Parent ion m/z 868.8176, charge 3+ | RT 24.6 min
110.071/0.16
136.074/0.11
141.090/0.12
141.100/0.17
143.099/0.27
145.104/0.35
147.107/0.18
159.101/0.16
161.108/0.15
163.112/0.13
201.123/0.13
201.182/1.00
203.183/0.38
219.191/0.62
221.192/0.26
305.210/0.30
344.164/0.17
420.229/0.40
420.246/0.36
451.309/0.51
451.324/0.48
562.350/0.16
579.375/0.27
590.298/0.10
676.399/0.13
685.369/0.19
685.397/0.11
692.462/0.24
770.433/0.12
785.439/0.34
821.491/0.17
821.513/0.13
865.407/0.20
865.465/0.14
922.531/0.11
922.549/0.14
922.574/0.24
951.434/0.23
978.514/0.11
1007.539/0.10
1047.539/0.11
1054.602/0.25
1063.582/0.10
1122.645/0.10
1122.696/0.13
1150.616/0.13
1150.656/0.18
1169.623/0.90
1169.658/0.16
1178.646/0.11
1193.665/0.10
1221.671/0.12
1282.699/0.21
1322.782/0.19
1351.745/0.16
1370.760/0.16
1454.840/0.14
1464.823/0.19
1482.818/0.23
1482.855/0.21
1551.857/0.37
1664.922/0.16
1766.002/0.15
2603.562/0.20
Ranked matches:
  (itraq8)-DSK(itraq8)DDISLSITELQK(itraq8) | 0.99
Modified residues: an iTRAQ 8-plex tag on the N-terminus, an iTRAQ 8-plex tag on K3 and an iTRAQ 8-plex tag on K15
Chemical formula: C92[13C]21H194N27[15N]3O38
Monoisotopic mass: 2603.4786 Da
Backbone bonds with an ion: 12 of 14
Precursor neutral mass: 2603.431 Da
Order taken from the database: S2-D4
Assignments:
| m/z | ion |
|---|---|
| 305.210 | tag ion |
| 420.246 | b1 |
| 451.324 | y1 |
| 562.350 | y2-NH3 |
| 579.375 | y2 |
| 685.369 | b7²⁺ |
| 692.462 | y3 |
| 785.439 | b9²⁺ |
| 821.513 | y4 |
| 922.549 | y5 |
| 1054.602 | b4 |
| 1122.645 | y7 |
| 1169.623 | b5 |
| 1282.699 | b6 |
| 1322.782 | y9 |
| 1351.745 | b7-H2O |
| 1464.823 | b8-H2O |
| 1482.818 | b8 |
| 1551.857 | b9-H2O |
| 1664.922 | b10-H2O |
| 1766.002 | b11-H2O |

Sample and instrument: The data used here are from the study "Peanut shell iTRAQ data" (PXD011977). The sample originates from Arachis hypogaea. Experimental condition: run type: fraction series; material: shell; extract: high-pH reversed-phase peptide fraction; itraq channels: mixed treatment conditions. The protease here was trypsin. The experiment used TripleTOF 5600 as its mass spectrometer.